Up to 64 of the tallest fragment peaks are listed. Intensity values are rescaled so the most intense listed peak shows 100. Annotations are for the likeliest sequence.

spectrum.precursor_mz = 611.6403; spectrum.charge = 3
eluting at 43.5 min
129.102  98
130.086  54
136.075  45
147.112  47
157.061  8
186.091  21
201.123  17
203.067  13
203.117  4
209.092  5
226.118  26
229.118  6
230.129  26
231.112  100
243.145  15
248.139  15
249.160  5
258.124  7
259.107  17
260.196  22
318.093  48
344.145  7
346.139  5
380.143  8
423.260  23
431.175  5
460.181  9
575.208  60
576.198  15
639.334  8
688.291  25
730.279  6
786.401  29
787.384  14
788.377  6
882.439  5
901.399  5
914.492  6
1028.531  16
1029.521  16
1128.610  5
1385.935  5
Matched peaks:
147.112,y(1)
260.196,y(2)
423.260,y(3)
639.334,y(5)
786.401,y(6)
914.492,y(7)
1028.531,y(8)
129.102,y(1)-H2O
130.086,y(1)-NH3
258.124,b(2)-H2O
259.107,b(2)-NH3
346.139,b(3)-NH3
460.181,b(4)-H2O
575.208,b(5)-H2O
688.291,b(6)-H2O
901.399,b(8)-H2O
248.139,a(2)
201.123,internal DI-CO
203.067,internal SD
229.118,internal DI
243.145,internal NK
318.093,internal SDD
344.145,internal DDI
380.143,internal TDY
431.175,internal SDDI
136.075,immonium Y
Candidate peptides:
  QFSDDIVNKFTDYLK	near certain, 99%
PTMs: none; Formula: C84H125N19O27; Intensity explained: 70%; Bonds covered: 7 of 14; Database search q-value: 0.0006; Precursor neutral mass: 1831.899 Da

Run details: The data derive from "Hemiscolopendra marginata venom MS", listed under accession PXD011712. Source species: Hemiscolopendra marginata. Recorded for this sample: material: whole venom; treatment: spiked with E. coli protein standards. Peptides were generated by digestion with trypsin. These spectra were measured on Q Exactive.